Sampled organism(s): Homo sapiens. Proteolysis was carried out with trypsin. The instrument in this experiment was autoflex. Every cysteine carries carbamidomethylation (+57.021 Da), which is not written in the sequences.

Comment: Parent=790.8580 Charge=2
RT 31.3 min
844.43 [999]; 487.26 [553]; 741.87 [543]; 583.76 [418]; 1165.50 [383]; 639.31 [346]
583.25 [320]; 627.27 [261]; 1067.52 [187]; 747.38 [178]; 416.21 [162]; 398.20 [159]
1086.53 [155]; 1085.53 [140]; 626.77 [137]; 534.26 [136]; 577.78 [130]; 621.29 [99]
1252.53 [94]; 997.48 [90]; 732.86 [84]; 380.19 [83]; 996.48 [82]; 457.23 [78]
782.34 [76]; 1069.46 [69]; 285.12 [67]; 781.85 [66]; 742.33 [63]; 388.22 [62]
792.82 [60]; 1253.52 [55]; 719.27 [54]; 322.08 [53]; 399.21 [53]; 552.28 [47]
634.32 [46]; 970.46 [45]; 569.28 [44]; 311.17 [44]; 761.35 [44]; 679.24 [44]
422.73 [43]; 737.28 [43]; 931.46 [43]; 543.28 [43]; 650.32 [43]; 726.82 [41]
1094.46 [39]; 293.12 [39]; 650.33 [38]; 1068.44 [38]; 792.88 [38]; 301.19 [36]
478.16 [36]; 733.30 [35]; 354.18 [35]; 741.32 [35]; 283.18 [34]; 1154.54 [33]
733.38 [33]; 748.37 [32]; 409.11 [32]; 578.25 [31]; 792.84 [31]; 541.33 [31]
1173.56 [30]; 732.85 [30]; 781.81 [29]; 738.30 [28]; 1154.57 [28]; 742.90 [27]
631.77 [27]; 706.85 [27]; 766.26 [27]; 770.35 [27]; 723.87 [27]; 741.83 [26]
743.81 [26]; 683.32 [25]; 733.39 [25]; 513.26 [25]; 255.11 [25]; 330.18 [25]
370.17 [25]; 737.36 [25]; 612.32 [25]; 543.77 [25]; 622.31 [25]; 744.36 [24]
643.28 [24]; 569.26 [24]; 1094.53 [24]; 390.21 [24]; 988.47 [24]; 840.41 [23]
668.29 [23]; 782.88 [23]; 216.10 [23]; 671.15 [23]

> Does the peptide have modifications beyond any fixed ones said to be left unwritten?
Yes, it carries phosphorylation on S8.

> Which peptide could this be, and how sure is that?
AGSISPGS[+79.9663]PPYPQSR, firm

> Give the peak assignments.
216.10: b3; 311.17: b4-18; 322.08: int. PGS[+79.9663]; 388.22: a5; 390.21: y3; 398.20: b5-18; 416.21: b5; 422.73: y7^2; 457.23: y8-98^2; 487.26: y4; 513.26: b6; 534.26: y10-98^2; 552.28: b7-18; 577.78: y11-98^2; 583.25: y10^2; 583.76: y10^2 isotope; 626.77: y11^2; 634.32: y12-98^2; 639.31: b8-98; 650.33: y5; 679.24: int. PGS[+79.9663]PPY; 683.32: y12^2; 719.27: b8-18; 726.82: y13^2; 737.28: b8; 741.87: parent-98^2; 747.38: y6; 781.85: parent-18^2; 782.34: parent-17^2; 844.43: y7; 970.46: y9-98; 996.48: b11-98; 997.48: b11-98 isotope; 1067.52: y10-98; 1068.44: y9; 1094.46: b11; 1154.57: y11-98; 1165.50: y10; 1252.53: y11

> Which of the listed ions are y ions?
y3, y4, y5, y6, y7, y9, y10, y11, y12 and y13.

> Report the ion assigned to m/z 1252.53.
m/z 1252.53 is assigned as y11, that is, the last 11 residues (SPGSPPYPQSR), charge 1+.